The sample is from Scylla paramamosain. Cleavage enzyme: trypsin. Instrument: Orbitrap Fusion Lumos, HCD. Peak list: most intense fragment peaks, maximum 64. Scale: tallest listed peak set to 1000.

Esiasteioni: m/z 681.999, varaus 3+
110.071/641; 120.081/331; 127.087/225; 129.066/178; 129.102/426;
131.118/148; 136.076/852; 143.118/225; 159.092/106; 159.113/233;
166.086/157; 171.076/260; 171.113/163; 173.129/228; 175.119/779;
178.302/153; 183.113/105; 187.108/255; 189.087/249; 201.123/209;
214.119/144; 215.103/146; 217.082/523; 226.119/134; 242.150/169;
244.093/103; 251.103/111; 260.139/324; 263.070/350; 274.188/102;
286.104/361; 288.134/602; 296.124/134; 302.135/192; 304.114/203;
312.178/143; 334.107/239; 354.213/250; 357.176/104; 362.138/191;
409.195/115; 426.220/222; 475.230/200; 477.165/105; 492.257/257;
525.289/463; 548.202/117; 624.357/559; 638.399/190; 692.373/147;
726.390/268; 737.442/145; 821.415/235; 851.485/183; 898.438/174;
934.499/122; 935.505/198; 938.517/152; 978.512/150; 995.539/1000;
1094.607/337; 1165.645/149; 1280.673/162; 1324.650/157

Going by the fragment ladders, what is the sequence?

Given a precursor m/z of 681.999 and a charge of 3+, the neutral mass equals 2042.975 Da.

The y series is read from the C-terminus and starts from water plus a proton (19.018):
y1 175.119: +156.101 = R
y2 312.178: +137.059 = H
y3 426.220: +114.042 = N
y4 525.289: +99.069 = V
y5 624.357: +99.068 = V
y6 737.442: +113.085 = L/I
y7 851.485: +114.043 = N
y8 938.517: +87.032 = S
y9 995.539: +57.022 = G
y10 1094.607: +99.068 = V
y11 1165.645: +71.038 = A
y12 1280.673: +115.028 = D
Whole peptide (MH+) minus the last y ion: 763.31 = a gap, not read here

b ladder from the N-terminus, baseline proton = 1.007:
b2 217.082: +216.075 = a gap consistent with C + L/I, or D + T, or E + S
b3 304.114: +87.032 = S

b 304.114 plus y 1280.673 differs from the neutral mass plus two protons by 460.20 = a gap, not read here

Reading, N- to C-terminus: [216.075 Da]S[460.20 Da]DAVGSNLVVNHR (unresolved stretches are given as masses). L stands for leucine or isoleucine, which have the same mass.

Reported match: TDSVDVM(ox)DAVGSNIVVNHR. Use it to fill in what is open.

- TD: calculated 216.075, observed 216.075
- VDVM(ox): calculated 460.199, observed 460.20
The peptide's calculated mass is 2042.969 Da.

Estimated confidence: confident
Assignments: {"995.539": "y9+", "175.119": "y1+", "110.071": "Imm-H", "624.357": "y5+", "217.082": "b2+", "525.289": "y4+", "286.104": "b3-H2O+", "263.070": "int(M(ox)D)", "1094.607": "y10+", "187.108": "int(SV)", "189.087": "a2+", "334.107": "int(M(ox)DA)", "159.113": "int(SV-CO)", "143.118": "int(AV-CO)", "426.220": "y3+", "304.114": "b3+", "302.135": "int(DSV)", "362.138": "int(DVM(ox))", "851.485": "y7+", "171.113": "int(AV)", "1280.673": "y12+", "938.517": "y8+", "978.512": "y9-NH3+", "1165.645": "y11+", "215.103": "int(VD)", "737.442": "y6+", "214.119": "int(VN)", "312.178": "y2+", "409.195": "y3-NH3+", "477.165": "int(DVM(ox)D)"}